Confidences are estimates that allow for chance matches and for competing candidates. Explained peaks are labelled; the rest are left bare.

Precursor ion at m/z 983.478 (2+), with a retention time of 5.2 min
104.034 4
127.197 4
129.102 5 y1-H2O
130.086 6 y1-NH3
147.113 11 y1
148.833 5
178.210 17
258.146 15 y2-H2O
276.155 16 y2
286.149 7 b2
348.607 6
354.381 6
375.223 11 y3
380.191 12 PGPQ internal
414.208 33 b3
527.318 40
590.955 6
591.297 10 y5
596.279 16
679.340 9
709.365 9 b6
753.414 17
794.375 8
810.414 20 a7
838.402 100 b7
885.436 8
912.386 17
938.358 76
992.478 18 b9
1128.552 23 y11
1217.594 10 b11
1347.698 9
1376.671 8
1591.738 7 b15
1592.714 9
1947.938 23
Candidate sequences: {"REQPPTEPGPQSASEVEK": "near certain, 99%"}
Mods: none; Monoisotopic mass: 1964.9439 Da; Neutral mass: 1964.941 Da; Stretches of unproven order: R1-E2, P4-T6, P8-G9, P10-Q11, S12-A13, S14-E15

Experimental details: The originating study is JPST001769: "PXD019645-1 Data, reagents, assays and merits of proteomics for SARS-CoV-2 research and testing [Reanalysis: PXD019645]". The protease used was trypsin. Recorded on Orbitrap Fusion Lumos.